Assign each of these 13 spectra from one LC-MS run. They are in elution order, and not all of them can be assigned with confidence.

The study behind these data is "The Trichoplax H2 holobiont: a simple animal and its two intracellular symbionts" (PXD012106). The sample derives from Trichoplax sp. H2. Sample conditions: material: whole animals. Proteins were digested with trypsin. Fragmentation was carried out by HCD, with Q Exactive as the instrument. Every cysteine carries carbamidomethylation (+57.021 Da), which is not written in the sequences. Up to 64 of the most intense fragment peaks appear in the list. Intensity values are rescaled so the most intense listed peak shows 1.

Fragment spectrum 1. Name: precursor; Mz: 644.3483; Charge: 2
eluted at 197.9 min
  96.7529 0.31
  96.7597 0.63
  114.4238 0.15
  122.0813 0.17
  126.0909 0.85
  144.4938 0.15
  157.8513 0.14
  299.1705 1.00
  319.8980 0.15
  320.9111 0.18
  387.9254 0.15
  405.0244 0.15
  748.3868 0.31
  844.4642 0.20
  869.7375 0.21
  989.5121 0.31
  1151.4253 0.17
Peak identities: 989.5121 y9, 299.1705 b3 +IGQ
Rank 1: IGQDTDTLVVAR
Confidence: 60%

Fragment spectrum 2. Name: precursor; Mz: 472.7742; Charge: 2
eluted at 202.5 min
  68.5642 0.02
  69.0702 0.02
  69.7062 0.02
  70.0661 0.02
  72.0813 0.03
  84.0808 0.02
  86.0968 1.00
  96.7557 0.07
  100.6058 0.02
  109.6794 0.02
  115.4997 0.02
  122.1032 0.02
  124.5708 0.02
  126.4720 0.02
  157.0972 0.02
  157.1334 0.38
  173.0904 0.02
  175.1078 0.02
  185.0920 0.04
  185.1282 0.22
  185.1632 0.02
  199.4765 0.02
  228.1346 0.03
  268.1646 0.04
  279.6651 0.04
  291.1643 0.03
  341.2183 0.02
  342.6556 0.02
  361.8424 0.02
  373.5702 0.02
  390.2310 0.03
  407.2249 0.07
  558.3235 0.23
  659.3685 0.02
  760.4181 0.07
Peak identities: 291.1643 y3 +GSK, 390.2310 y4 +V, 558.3235 y6 +PA, 279.6651 y6^2+, 659.3685 y7 +T, 760.4181 y8 +T, 185.1282 b2 +IA, 407.2249 y9-H2O^2+, 268.1646 b3-H2O, 157.1334 a2, 157.0972 int(VG), 173.0904 int(AT), 228.1346 int(AVG), 70.0661 Imm-P, 72.0813 Imm-V, 84.0808 Imm-K-NH3, 86.0968 Imm-L/I
Rank 1: IATTPAVGSK
Confidence: 99%
Chemical formula: C41H73N11O14
Precursor error: +0.0 ppm
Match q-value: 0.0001
Residues the ladder does not order: I1-A2, P5-A6, G8-K10

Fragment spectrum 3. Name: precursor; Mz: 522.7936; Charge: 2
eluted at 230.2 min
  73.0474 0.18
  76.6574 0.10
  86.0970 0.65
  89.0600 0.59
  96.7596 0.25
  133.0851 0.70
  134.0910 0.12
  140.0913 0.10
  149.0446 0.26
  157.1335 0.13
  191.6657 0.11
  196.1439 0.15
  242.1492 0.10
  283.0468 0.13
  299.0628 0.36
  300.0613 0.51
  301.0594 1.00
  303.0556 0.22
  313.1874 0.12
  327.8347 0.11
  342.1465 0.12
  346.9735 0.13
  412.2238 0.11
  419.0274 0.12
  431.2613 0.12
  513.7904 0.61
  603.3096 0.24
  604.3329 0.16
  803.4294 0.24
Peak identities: 604.3329 y6, 803.4294 y8 +AQ, 242.1492 b2 +QL, 313.1874 b3 +A, 513.7904 precursor-H2O^2+, 86.0970 Imm-L/I
Rank 1: QLAQSGAITR
Confidence: 90%
Chemical formula: C43H77N15O15
Precursor error: +0.3 ppm
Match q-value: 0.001
Residues the ladder does not order: Q1-L2, S5-R10

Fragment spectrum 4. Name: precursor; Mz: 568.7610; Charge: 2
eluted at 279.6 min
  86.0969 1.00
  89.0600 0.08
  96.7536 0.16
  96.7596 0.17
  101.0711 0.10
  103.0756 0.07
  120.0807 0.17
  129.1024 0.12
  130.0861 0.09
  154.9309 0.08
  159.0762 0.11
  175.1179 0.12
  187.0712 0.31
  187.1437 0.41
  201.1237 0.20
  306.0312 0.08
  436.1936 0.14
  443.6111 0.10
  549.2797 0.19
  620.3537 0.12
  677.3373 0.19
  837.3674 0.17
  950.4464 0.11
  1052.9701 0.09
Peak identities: 175.1179 y1 +R, 436.1936 y3 +TC, 549.2797 y4 +L, 677.3373 y5 +Q, 837.3674 y6 +C, 950.4464 y7 +I, 187.0712 b2 +GE, 159.0762 a2, 86.0969 Imm-L/I, 101.0711 Imm-Q
Rank 1: GEICQLTCR
Confidence: 99%
Chemical formula: C44H77N15O16S2
Precursor error: -3.5 ppm
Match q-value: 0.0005
Residues the ladder does not order: G1-E2, T7-C8

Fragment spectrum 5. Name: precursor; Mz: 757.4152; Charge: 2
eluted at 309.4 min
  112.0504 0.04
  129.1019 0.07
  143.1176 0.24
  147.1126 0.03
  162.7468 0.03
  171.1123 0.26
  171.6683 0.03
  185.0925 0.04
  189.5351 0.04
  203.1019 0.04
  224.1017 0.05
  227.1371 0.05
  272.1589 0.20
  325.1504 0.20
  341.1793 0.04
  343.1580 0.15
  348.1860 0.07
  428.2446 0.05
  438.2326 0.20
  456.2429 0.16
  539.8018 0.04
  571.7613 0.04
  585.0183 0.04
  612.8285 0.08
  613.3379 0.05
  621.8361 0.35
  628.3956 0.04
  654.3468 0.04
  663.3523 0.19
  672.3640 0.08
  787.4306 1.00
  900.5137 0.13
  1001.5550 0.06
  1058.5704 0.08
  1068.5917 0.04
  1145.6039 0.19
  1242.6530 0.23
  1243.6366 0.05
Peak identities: 147.1126 y1 +K, 348.1860 y4 +SGG, 787.4306 y9, 900.5137 y10 +L, 1001.5550 y11 +T, 1058.5704 y12 +G, 1145.6039 y13 +S, 1242.6530 y14 +P, 621.8361 y14^2+, 672.3640 y15^2+ +T, 171.1123 b2 +GL, 272.1589 b3 +T, 456.2429 b5 +PS, 129.1019 y1-H2O, 612.8285 y14-H2O^2+, 663.3523 y15-H2O^2+, 438.2326 b5-H2O, 143.1176 a2, 185.0925 int(PS), 343.1580 int(TPSG)
Rank 1: GLTPSGTLPAGTLSGGK
Confidence: 99%
Chemical formula: C65H112N18O23
Precursor error: +0.7 ppm
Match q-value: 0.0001
Residues the ladder does not order: G1-L2, P9-L13, S14-G16

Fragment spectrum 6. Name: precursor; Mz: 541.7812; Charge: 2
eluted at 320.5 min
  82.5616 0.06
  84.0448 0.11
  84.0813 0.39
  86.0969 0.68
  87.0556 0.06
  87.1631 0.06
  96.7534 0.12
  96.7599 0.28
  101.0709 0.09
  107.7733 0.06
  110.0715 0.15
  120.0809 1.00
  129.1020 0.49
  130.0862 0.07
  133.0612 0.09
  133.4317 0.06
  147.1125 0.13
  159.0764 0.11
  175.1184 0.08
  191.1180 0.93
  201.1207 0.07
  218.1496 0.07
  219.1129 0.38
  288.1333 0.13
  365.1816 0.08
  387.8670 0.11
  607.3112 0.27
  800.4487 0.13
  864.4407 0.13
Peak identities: 147.1125 y1 +K, 218.1496 y2 +A, 365.1816 y3 +M(+15.99), 607.3112 y5 +LE, 864.4407 y8 +SAV, 219.1129 b2 +AF, 129.1020 y1-H2O, 130.0862 y1-NH3, 201.1207 y2-NH3, 800.4487 y8-CH4SO, 288.1333 b3-H2O, 191.1180 a2, 159.0764 int(SA), 84.0448 Imm-E-H2O, 84.0813 Imm-K-NH3, 86.0969 Imm-L/I, 120.0809 Imm-F
Rank 1: AFSAVLEM(+15.99)AK
Confidence: 99%
Chemical formula: C48H79N11O15S
Precursor error: +0.1 ppm
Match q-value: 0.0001
Residues the ladder does not order: A1-F2, S3-V5, L6-E7

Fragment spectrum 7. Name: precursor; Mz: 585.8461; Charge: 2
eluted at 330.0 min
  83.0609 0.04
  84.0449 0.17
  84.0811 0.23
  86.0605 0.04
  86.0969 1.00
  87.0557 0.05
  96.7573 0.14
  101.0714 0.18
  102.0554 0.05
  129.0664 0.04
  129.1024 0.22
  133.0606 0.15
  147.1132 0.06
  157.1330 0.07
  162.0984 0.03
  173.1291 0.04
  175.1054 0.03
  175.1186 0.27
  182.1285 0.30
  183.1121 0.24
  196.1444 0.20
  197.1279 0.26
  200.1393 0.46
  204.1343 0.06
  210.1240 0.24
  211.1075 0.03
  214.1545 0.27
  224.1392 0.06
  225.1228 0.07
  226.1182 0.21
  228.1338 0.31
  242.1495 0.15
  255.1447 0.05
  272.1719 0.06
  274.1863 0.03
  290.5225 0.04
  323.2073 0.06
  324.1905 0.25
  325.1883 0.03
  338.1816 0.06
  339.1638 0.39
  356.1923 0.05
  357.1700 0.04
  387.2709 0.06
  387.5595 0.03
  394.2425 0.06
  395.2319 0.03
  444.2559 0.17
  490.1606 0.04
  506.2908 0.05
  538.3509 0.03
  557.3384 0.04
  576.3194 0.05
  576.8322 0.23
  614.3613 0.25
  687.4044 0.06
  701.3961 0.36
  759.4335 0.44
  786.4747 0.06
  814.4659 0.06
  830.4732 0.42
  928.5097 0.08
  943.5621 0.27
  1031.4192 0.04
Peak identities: 175.1186 y1 +R, 274.1863 y2 +V, 387.2709 y3 +I, 759.4335 y7, 830.4732 y8 +A, 943.5621 y9 +L, 228.1338 b2 +QV, 210.1240 b2-H2O, 211.1075 b2-NH3, 323.2073 b3-H2O, 324.1905 b3-NH3, 394.2425 b4-H2O, 395.2319 b4-NH3, 101.0714 a1, 200.1393 a2, 129.0664 int(AG), 84.0449 Imm-Q-NH3, 86.0969 Imm-L/I
Rank 1: QVLAGDSIIVR
Confidence: 99%
Chemical formula: C51H91N15O16
Precursor error: +0.7 ppm
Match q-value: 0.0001
Residues the ladder does not order: Q1-V2, G5-I8
Probable co-eluting peptide: QLNLSGITAPR, charge 2, m/z 585.34; its peaks: 242.1495 b2, 272.1719 y2, 356.1923 b3, 444.2559 y4, 557.3384 y5, 614.3613 y6, 701.3961 y7

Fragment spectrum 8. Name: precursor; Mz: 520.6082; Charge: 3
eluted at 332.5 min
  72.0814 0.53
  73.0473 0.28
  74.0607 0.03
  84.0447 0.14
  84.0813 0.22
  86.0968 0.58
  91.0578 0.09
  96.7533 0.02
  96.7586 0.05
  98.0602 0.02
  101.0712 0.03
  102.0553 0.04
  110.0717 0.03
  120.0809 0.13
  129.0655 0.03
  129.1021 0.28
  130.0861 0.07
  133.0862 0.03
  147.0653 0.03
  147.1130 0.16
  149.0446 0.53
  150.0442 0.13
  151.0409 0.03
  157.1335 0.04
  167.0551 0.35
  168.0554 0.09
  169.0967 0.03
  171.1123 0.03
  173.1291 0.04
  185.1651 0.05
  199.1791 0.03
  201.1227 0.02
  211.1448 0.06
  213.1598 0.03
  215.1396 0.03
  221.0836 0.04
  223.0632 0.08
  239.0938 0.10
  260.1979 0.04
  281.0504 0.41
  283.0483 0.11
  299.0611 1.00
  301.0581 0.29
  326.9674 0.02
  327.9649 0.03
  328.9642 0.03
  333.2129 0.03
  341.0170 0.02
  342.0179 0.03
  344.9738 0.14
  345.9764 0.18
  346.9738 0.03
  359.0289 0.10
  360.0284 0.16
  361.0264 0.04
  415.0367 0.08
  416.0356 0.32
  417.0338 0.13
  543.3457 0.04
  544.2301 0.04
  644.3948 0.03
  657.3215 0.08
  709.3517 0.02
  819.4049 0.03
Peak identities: 147.1130 y1 +K, 74.0607 y1^2+, 333.2129 y3 +VS, 543.3457 y5 +PI, 644.3948 y6 +T, 544.2301 b5, 657.3215 b6 +I, 129.1021 y1-H2O, 130.0861 y1-NH3, 215.1396 y4-NH3^2+, 72.0814 Imm-V, 84.0447 Imm-E-H2O, 84.0813 Imm-K-NH3, 86.0968 Imm-L/I, 102.0553 Imm-E
Rank 1: NKDGEIVCTPIVSK
Confidence: 90%
Chemical formula: C66H114N18O23S
Precursor error: +0.2 ppm
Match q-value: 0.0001
Residues the ladder does not order: N1-E5, V7-C8, P10-I11, V12-S13

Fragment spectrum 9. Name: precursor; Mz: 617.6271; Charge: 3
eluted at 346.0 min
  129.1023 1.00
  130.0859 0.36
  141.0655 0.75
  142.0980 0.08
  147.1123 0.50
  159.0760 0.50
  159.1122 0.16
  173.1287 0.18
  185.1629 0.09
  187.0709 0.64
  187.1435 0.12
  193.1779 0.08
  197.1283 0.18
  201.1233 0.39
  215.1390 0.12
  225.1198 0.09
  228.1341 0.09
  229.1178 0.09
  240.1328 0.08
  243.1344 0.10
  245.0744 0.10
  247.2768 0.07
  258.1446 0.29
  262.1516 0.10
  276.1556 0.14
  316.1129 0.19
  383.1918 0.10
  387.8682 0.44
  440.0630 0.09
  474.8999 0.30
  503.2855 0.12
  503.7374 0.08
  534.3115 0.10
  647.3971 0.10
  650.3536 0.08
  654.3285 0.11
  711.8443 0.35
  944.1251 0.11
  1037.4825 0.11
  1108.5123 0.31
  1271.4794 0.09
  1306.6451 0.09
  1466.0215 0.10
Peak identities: 147.1123 y1 +K, 276.1556 y2 +E, 503.2855 y4 +NI, 650.3536 y5 +F, 1037.4825 y8 +EEE, 1108.5123 y9 +A, 654.3285 y11^2+ +AK, 711.8443 y12^2+ +D, 187.0709 b2 +AD, 316.1129 b3 +E, 129.1023 y1-H2O, 130.0859 y1-NH3, 258.1446 y2-H2O, 159.0760 a2, 201.1233 int(ID-CO), 215.1390 int(EI-CO), 228.1341 int(NI), 229.1178 int(ID), 243.1344 int(EI)
Rank 1: ADEIDAKAEEEFNIEK
Confidence: 99%
Chemical formula: C79H123N19O32
Precursor error: +0.7 ppm
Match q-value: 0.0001
Residues the ladder does not order: A1-D2, A6-K7, N13-I14

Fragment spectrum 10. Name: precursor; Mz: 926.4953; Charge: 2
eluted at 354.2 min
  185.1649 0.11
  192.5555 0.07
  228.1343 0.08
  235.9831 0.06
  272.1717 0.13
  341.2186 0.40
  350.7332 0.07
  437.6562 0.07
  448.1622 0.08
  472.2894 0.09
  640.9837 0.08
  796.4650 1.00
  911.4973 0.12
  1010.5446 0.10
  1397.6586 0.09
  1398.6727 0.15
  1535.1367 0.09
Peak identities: 272.1717 y2 +PR, 472.2894 y4 +SL, 796.4650 y7 +PNI, 911.4973 y8 +D, 1010.5446 y9 +V, 1398.6727 y13, 341.2186 b3 +IVQ, 185.1649 a2, 228.1343 int(VQ)
Rank 1: IVQLSDDAVDPNISLPR
Confidence: 90%
Chemical formula: C80H134N22O28
Precursor error: +1.2 ppm
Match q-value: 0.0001
Residues the ladder does not order: I1-Q3, S5-A8, P11-I13, S14-L15, P16-R17

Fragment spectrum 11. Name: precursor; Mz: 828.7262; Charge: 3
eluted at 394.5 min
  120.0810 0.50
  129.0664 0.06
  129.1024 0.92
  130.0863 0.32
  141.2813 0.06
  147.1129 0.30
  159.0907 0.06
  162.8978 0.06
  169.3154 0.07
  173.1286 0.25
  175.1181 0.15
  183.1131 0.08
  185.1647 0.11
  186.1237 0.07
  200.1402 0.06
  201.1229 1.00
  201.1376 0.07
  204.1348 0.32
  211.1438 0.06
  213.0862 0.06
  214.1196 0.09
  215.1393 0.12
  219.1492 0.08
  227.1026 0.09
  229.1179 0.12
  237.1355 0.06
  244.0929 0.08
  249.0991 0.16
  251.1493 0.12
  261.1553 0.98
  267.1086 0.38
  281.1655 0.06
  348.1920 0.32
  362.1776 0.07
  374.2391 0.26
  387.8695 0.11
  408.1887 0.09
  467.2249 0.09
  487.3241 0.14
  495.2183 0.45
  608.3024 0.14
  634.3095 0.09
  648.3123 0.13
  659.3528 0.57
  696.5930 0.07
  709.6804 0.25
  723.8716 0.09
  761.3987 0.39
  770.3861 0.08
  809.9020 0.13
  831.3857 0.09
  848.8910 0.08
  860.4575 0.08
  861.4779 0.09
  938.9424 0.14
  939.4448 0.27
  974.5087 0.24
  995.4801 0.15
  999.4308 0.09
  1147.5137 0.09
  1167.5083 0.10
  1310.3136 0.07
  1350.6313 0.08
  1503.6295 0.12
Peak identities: 147.1129 y1 +K, 204.1348 y2 +G, 261.1553 y3 +G, 374.2391 y4 +L, 487.3241 y5 +I, 659.3528 y11^2+, 723.8716 y12^2+ +E, 809.9020 y14^2+ +GD, 938.9424 y16^2+ +EE, 995.4801 y17^2+ +I, 709.6804 y18^3+ +H, 229.1179 b2 +DI, 495.2183 b4 +EH, 608.3024 b5 +I, 999.4308 b16^2+, 129.1024 y1-H2O, 130.0863 y1-NH3, 186.1237 y2-H2O, 201.1229 a2, 467.2249 a4, 227.1026 int(EP), 249.0991 int(EH-H2O), 251.1493 int(HI), 267.1086 int(EH), 120.0810 Imm-F, 159.0907 Imm-W, 939.4448 y16^2+ isotope
Rank 1: DIEHIEEGDEPREFWDILGGK
Confidence: 99%
Chemical formula: C110H162N28O38
Precursor error: -1.5 ppm
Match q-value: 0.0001
Residues the ladder does not order: D1-I2, G8-D9, P11-D16

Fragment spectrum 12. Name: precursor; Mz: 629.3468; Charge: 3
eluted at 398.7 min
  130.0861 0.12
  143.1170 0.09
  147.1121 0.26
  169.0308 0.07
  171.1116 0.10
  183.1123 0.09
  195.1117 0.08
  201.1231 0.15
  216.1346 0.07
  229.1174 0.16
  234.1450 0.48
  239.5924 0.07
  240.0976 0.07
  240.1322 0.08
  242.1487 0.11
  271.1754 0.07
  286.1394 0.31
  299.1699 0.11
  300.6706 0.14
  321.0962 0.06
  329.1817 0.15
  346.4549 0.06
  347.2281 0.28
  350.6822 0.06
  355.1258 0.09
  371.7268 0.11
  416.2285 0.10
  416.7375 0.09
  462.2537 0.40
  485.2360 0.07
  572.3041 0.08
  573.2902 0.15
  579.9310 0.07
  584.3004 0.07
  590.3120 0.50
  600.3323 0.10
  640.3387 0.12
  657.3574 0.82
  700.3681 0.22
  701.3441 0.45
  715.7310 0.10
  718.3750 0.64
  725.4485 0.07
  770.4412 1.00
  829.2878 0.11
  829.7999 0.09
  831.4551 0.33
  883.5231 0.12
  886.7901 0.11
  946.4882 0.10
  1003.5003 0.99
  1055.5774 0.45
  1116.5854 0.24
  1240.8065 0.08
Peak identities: 147.1121 y1 +K, 234.1450 y2 +S, 347.2281 y3 +L, 462.2537 y4 +D, 590.3120 y5 +Q, 718.3750 y6 +Q, 831.4551 y7 +L, 416.2285 y7^2+, 946.4882 y8 +D, 1003.5003 y9 +G, 1116.5854 y10 +L, 600.3323 b5, 300.6706 b5^2+, 657.3574 b6 +G, 329.1817 b6^2+, 770.4412 b7 +L, 883.5231 b8 +L, 1055.5774 b10 +GD, 130.0861 y1-NH3, 216.1346 y2-H2O, 572.3041 y5-H2O, 573.2902 y5-NH3, 700.3681 y6-H2O, 701.3441 y6-NH3, 350.6822 y6-H2O^2+, 640.3387 b6-NH3, 143.1170 int(GL-CO), 171.1116 int(GL), 183.1123 int(LS-H2O), 201.1231 int(LS), 229.1174 int(DL), 242.1487 int(LQ), 286.1394 int(LGD), 299.1699 int(LQG), 485.2360 int(DLQQ)
Rank 1: KTELQGLLGDLQQDLSK
Confidence: 99%
Chemical formula: C81H140N22O29
Precursor error: +1.5 ppm
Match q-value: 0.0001
Residues the ladder does not order: K1-Q5

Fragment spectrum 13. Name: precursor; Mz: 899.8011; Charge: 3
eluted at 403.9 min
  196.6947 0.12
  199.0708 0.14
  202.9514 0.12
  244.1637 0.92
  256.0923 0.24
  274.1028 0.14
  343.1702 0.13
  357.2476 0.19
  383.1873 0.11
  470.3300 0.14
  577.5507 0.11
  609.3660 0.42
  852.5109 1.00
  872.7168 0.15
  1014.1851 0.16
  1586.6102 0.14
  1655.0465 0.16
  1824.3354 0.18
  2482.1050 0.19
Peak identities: 244.1637 y2 +PK, 357.2476 y3 +L, 470.3300 y4 +L, 852.5109 y8, 274.1028 b3 +DTG, 199.0708 b2-H2O, 256.0923 b3-H2O, 383.1873 int(LPDG)
Rank 1: DTGLTEDDVSSILASNNLPDGLLLPK
Confidence: 60%